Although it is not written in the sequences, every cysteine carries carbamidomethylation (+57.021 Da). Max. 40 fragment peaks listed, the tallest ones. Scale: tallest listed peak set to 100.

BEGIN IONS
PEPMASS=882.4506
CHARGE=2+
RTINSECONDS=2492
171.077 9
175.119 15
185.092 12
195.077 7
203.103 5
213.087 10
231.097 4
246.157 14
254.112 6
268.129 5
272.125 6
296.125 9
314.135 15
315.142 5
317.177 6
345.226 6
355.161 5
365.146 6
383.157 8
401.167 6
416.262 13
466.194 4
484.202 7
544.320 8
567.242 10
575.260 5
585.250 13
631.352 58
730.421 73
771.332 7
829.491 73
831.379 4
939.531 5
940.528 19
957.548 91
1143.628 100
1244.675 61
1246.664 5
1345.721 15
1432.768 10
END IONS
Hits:
1) ETTSTTWQVVSQAVAR (confidence 99%)
Mods: none | Precursor mass error: +0.9 ppm | Backbone bonds with an ion: 14 of 15 | Protein match: Titin (Ttn, A2ASS6) | Protein positions: 27317-27332 | Measured neutral mass: 1762.887 Da | Residues the ladder does not order: E1-T2
Peak assignments:
* 175.119 = y1
* 203.103 = a2
* 213.087 = b2-H2O
* 231.097 = b2
* 246.157 = y2
* 314.135 = b3-H2O
* 345.226 = y3
* 401.167 = b4-H2O
* 416.262 = y4
* 544.320 = y5
* 631.352 = y6
* 730.421 = y7
* 829.491 = y8
* 939.531 = y9-H2O
* 940.528 = y9-NH3
* 957.548 = y9
* 1143.628 = y10
* 1244.675 = y11
* 1345.721 = y12
* 1432.768 = y13

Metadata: organism=Mus musculus. Protease for the digest: trypsin. The peptides were measured on Q Exactive HF.